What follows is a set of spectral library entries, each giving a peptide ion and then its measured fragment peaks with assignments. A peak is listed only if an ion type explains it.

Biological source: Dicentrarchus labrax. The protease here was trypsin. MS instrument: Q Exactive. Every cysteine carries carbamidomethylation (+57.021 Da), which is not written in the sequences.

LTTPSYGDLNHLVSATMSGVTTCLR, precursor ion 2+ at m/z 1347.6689
197.128 8 b2-H2O
520.205 16 internal-PSYGD
549.278 13 y4
633.289 14 internal-PSYGDL
650.328 22 y5
749.393 11 y6
806.421 15 y7
893.449 31 y8
1024.494 18 y9
1125.540 19 y10
1190.072 22 y22²⁺
1196.574 25 y11
1199.562 17 b11
1283.612 100 y12
1312.655 23 b12
1338.659 14 parent-H2O²⁺
1339.156 32 parent-NH3²⁺
1382.677 66 y13
1411.724 24 b13
1495.763 60 y14
1569.787 10 b15
1632.824 35 y15
1746.862 30 y16
Posterior probability: 99%

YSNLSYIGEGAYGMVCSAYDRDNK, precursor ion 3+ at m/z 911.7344
202.082 37 internal-SN
223.108 41 a2
228.134 21 internal-NL
233.090 17 b2-H2O
244.093 40 internal-GEG
249.159 19 internal-YI-CO
251.103 65 b2
261.156 51 y2
277.154 15 internal-YI
297.155 20 internal-SNL-H2O
315.129 26 internal-GEGA
315.166 18 internal-SNL
346.176 26 internal-LSY-H2O
347.135 23 b3-H2O
357.177 20 internal-IGEG
364.187 19 internal-LSY
365.146 58 b3
460.220 21 b4-H2O
532.283 49 y4
647.312 25 y5
710.311 18 b6-H2O
810.373 16 y6
881.410 21 y7
882.411 22 y7+i
968.444 52 y8
1003.438 27 y18²⁺
1111.444 24 y9-NH3
1128.475 100 y9
1227.546 29 y10
1358.582 25 y11
1415.608 72 y12
1578.672 57 y13
1706.732 27 y15
Posterior probability: 99%

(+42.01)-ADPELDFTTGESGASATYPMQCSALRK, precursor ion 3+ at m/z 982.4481
303.214 8 y2
326.134 14 b3
340.187 15 internal-PEL
342.129 22 internal-DPE
455.178 33 b4
455.214 57 internal-DPEL
545.779 20 y9²⁺
568.261 7 b5
574.366 8 y5
602.282 7 internal-PELDF
627.310 5 y10²⁺
683.286 6 b6
734.399 11 y6
862.458 11 y7
957.447 7 y18²⁺
993.500 10 y8
1007.970 5 y19²⁺
1058.491 12 y20²⁺
1073.525 10 y9-NH3
1090.550 100 y9
1132.025 8 y21²⁺
1189.545 11 y22²⁺
1253.615 25 y10
1354.661 24 y11
1425.698 13 y12
1512.736 16 y13
1640.790 7 y15
1727.827 9 y16
Posterior probability: 99%